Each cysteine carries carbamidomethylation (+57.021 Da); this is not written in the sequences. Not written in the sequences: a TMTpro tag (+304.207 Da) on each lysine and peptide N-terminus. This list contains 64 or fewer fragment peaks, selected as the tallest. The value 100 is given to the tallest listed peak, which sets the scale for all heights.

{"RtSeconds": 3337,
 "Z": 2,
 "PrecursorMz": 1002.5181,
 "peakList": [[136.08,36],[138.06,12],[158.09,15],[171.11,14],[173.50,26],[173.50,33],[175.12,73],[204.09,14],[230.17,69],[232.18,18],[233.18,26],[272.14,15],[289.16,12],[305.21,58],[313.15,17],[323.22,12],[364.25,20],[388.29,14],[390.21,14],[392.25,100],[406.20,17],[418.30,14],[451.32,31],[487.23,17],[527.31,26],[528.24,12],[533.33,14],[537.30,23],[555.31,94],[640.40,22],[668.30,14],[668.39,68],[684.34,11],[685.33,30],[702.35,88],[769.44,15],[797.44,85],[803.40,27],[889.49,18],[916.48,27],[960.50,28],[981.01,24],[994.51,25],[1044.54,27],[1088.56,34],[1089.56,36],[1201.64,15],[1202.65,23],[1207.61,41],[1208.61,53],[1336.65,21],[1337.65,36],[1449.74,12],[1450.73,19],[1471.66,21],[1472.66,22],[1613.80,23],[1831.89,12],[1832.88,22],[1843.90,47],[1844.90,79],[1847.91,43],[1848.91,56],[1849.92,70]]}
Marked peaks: 175.12 y1; 289.16 y2; 390.21 y3; 702.35 y6; 803.40 y7; 916.48 y8; 1044.54 y9; 1207.61 y10; 1336.65 y11; 1449.74 y12; 392.25 b1; 555.31 b2; 668.39 b3; 797.44 b4; 960.50 b5; 1088.56 b6; 1201.64 b7; 158.09 y1-NH3; 272.14 y2-NH3; 487.23 y4-NH3; 684.34 y6-H2O; 685.33 y6-NH3; 537.30 b2-H2O; 364.25 a1; 527.31 a2; 640.40 a3; 769.44 a4; 313.15 int PTN; 406.20 int YIE; 528.24 int PTNTN; 136.08 imm(Y); 305.21 tag ion; 1089.56 b6 M+1; 1208.61 y10 M+1; 1450.73 y12 M+1
Sequences that fit:
- SYIEYQLTPTNTNR - secure, 99%
Monoisotopic mass: 2003.0285 Da | Mass error: -3.4 ppm | Explained intensity: 59% | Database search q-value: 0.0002

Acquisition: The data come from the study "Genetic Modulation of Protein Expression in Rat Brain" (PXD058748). The sample is from Rattus norvegicus. Sample conditions: material: whole brain. Protease for the digest: trypsin. Data were collected with HCD fragmentation on Orbitrap Fusion.